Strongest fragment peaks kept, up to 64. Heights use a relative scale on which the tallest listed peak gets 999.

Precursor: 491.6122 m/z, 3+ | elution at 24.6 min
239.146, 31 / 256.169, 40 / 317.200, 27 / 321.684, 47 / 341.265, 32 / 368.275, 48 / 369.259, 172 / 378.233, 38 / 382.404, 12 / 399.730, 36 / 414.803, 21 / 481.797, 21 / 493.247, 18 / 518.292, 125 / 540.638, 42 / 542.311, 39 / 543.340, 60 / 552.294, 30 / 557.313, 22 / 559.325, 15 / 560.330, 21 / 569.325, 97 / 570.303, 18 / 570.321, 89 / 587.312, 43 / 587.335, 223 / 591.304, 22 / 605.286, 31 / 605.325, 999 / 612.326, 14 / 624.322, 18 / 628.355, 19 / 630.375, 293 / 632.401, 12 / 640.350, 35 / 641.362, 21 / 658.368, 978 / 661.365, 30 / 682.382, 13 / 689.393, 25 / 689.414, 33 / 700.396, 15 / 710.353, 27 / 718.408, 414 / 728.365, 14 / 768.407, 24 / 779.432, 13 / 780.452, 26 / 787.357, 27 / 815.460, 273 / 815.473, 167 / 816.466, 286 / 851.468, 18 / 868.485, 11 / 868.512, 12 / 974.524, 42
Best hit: RVIMSAPLSTELR
Conf.: 0.99
Formula: C63H113N19O19S
Error: -2.2 ppm
Intensity explained: 76%
Bond coverage: 6 of 12
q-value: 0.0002
Peak identities:
mz,ion
605.325,y5
658.368,b6
718.408,y6
630.375,a6
816.466,y7+i
815.460,y7
587.335,b5
369.259,b3
518.292,y4
569.325,b5-18
587.312,y5-18
341.265,a3
239.146,b2-17
570.303,b5-17
700.396,y6-18
868.512,b8
868.485,y8-18

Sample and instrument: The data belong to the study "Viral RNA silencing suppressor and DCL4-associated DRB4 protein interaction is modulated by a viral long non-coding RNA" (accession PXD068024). Sample: Nicotiana benthamiana. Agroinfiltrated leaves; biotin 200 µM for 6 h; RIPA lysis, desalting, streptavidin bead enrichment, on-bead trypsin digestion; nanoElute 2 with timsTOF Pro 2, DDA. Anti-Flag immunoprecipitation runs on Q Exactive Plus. Sample conditions: material: leaf; treatment: TurboID-EYFP-p14 (bait); extract: streptavidin enrichment of biotinylated proteins; dose: 200 µM biotin; time: 40 h post-infiltration plus 6 h biotin; method: timsTOF Pro 2, DDA. Digestion enzyme: trypsin.